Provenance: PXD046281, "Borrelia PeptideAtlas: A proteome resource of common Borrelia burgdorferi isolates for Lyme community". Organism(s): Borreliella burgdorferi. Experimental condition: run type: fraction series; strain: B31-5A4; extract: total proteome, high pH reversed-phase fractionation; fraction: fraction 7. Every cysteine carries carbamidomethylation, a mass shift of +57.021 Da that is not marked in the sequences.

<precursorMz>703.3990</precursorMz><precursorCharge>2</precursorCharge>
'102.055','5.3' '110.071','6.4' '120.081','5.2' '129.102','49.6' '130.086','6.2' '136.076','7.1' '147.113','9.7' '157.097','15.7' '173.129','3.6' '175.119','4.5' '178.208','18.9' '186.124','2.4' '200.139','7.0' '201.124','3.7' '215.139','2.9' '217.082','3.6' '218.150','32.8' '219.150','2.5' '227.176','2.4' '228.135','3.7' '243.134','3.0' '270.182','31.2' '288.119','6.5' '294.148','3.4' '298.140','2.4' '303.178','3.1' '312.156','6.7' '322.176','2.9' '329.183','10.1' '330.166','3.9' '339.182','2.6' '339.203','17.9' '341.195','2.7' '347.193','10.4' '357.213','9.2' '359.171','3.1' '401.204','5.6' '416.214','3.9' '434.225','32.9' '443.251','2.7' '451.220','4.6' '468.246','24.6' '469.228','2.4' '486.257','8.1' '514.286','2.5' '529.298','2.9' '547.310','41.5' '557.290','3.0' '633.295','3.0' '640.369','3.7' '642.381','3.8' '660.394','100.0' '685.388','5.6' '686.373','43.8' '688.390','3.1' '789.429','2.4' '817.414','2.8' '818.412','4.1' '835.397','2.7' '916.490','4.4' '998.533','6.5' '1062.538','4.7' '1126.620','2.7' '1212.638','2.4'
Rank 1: [+42.0106]-KVSSLEIIFEAK, 99%
Modifications: acetylation on the N-terminus
Chemical formula: C65H108N14O20
Precursor mass error: -2.1 ppm
Bond coverage: 6 of 11
Neutral mass: 1404.783 Da
Order not shown by the fragments: K1-V2, S4-E6, I7-F9
Assignments: 102.055 (imm E), 120.081 (imm F), 129.102 (y1-H2O), 130.086 (y1-NH3), 147.113 (y1), 200.139 (y2-H2O), 201.124 (y2-NH3), 218.150 (y2), 219.150 (y2 isotope), 270.182 (b2), 329.183 (y3-H2O), 330.166 (y3-NH3), 339.203 (b3-H2O), 347.193 (y3), 357.213 (b3), 443.251 (internal-SLEI), 686.373 (b6)